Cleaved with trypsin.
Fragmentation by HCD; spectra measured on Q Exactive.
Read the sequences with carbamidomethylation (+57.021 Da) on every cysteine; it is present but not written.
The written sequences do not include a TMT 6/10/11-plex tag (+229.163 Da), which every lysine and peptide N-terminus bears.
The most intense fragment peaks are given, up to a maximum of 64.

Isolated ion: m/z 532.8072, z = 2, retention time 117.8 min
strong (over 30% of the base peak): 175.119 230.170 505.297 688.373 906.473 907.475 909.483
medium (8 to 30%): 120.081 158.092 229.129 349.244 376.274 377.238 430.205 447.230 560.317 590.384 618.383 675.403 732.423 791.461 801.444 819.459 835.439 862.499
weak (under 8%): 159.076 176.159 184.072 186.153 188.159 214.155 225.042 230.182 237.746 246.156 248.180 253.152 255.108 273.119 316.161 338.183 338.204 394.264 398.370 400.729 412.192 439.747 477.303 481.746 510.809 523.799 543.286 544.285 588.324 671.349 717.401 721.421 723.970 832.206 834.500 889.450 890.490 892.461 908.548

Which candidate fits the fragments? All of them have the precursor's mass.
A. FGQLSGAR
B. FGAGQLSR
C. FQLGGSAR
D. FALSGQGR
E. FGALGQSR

Which one? C, FQLGGSAR. Matches (b and y ions) = 7 for A, 6 for B, 12 for C, 4 for D and 9 for E.

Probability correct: 99%
Annotated peaks: 120.08 (imm. F), 158.09 (y1-NH3), 159.08 (SA internal), 175.12 (y1), 229.13 (y2-NH3), 230.17 (tag ion), 246.16 (y2), 273.12 (GGSA internal), 316.16 (y3-NH3), 349.24 (a1), 377.24 (b1), 430.21 (y5-NH3), 447.23 (y5), 477.30 (a2), 505.30 (b2), 523.80 (parent-H2O^2), 543.29 (y6-NH3), 560.32 (y6), 590.38 (a3), 618.38 (b3), 671.35 (y7-NH3), 675.40 (b4), 688.37 (y7), 732.42 (b5), 791.46 (a6), 801.44 (b6-H2O), 819.46 (b6), 862.50 (a7), 890.49 (b7)